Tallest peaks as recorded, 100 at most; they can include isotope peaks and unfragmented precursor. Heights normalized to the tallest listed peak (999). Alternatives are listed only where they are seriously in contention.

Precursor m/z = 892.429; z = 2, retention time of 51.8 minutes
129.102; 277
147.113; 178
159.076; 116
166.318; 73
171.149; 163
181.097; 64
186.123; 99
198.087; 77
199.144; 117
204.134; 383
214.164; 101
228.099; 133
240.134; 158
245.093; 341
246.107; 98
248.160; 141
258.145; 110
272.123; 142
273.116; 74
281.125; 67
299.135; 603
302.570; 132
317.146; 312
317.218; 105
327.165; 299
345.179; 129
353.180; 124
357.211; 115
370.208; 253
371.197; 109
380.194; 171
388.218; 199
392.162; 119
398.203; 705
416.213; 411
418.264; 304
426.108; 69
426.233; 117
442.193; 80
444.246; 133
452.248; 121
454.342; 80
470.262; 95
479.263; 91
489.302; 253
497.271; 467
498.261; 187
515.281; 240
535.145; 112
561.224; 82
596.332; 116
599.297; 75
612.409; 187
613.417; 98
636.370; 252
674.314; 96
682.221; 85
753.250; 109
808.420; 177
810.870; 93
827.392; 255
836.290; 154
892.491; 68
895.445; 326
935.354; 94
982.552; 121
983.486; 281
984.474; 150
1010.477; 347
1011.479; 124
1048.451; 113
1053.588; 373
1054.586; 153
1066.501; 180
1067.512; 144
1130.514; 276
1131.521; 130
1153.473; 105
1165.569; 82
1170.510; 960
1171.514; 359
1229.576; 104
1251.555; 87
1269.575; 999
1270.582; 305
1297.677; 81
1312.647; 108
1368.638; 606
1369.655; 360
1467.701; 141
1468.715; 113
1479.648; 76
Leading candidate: ASGTVVVC(+57.02)DSGDFATIGK, near certain
Calculated mass: 1782.8458 Da; Matched intensity: 59%; Bond coverage: 14 of 17; Protein's organism: Aspergillus brasiliensis; Observed mass: 1782.843 Da
Assigned peaks:
y1-18 129.10
y1 147.11
b2 159.08
internal-VV-28 171.15
y2-18 186.12
b3-18 198.09
internal-VV 199.14
y2 204.13
internal-SGT-18 228.10
internal-GTV-18 240.13
internal-SGT 246.11
internal-GTV 258.15
b4-18 299.14
b4 317.15
y3 317.22
internal-SGTV 345.18
internal-GTVV 357.21
a5 388.22
b5-18 398.20
b5 416.21
y4 418.26
y5 489.30
b6-18 497.27
b6 515.28
y6 636.37
y8 808.42
y9 895.45
y10 1010.48
y10 iso1 1011.48
y11-17 1153.47
y11 1170.51
y11 iso1 1171.51
y12-18 1251.56
y12 1269.58
y12 iso1 1270.58
y13 1368.64
y14 1467.70
y14 iso1 1468.72
Likely interfering peptide: KVIISAPSADAPM(+15.99)FVM(+15.99)GVNNTSYTK (3+, m/z 891.78): y2 248.16, b6 612.41, y7 827.39, b10 982.55, b11 1053.59, y10 1130.51, y11 1229.58, b13 1297.68

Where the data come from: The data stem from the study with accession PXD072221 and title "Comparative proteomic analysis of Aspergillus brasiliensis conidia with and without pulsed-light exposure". The analysed material came from Aspergillus brasiliensis CBS 101740. Sample conditions: strain: CBS 101740; material: conidia; treatment: pulsed light; dose: 1.24 J/cm2. Digested with trypsin. Mass spectrometer used: Q Exactive HF.